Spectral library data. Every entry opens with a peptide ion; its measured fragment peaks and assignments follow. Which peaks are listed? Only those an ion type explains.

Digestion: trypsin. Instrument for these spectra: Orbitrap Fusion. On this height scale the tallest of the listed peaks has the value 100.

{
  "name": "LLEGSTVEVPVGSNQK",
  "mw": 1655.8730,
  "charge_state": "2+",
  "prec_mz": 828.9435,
  "peak_list": [[147.112, 3, "y1"], [199.180, 19, "a2"], [227.174, 18, "b2"], [243.133, 3, "internal LE"], [275.169, 2, "y2"], [300.154, 5, "internal LEG"], [356.219, 3, "b3"], [389.215, 3, "y3"], [472.274, 2, "a5"], [476.247, 3, "y4"], [500.271, 2, "b5"], [533.268, 15, "y5"], [601.308, 5, "b6"], [682.378, 5, "b7-18"], [700.381, 3, "b7"], [711.372, 5, "y7-18"], [712.358, 6, "y7-17"], [715.858, 3, "y14^2"], [716.355, 3, "y14^2 isotope"], [729.388, 100, "y7"], [811.417, 7, "b8-18"], [820.434, 2, "precursor-17^2"], [910.481, 3, "b9-18"], [928.487, 3, "b9"], [939.494, 7, "y9-18"], [957.497, 35, "y9"], [1056.568, 17, "y10"], [1157.614, 14, "y11"], [1244.639, 6, "y12"], [1301.665, 14, "y13"], [1412.698, 2, "y14-18"], [1430.710, 7, "y14"]]
}
Probability correct: 99%

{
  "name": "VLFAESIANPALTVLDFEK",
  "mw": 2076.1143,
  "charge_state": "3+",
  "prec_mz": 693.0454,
  "peak_list": [[169.097, 11, "internal PA"], [173.128, 10, "internal SI-28"], [185.164, 55, "a2"], [186.087, 8, "internal AN"], [189.086, 8, "internal ES-28"], [191.118, 8, "internal FA-28"], [199.071, 5, "internal ES-18"], [201.087, 5, "internal AE"], [201.123, 8, "internal SI"], [213.160, 38, "b2"], [217.081, 6, "internal ES"], [219.113, 7, "internal FA"], [276.155, 6, "y2"], [277.118, 6, "internal FE"], [282.180, 8, "internal PAL"], [332.197, 4, "internal LFA"], [360.228, 11, "b3"], [423.225, 18, "y3"], [435.188, 6, "internal FAES"], [538.251, 25, "y4"], [560.313, 7, "b5"], [566.816, 23, "y10^2"], [629.332, 7, "b6-18"], [647.345, 7, "b6"], [651.337, 53, "y5"], [687.362, 6, "precursor-17^3"], [732.398, 9, "y6-18"], [742.414, 8, "b7-18"], [750.404, 33, "y6"], [760.423, 11, "b7"], [831.462, 16, "b8"], [851.450, 100, "y7"], [927.496, 9, "b9-18"], [928.480, 14, "b9-17"], [945.506, 34, "b9"], [964.535, 83, "y8"], [1035.581, 13, "y9"], [1132.623, 56, "y10"], [1317.696, 11, "y12"], [1318.701, 11, "y12 isotope"]]
}
Probability correct: 99%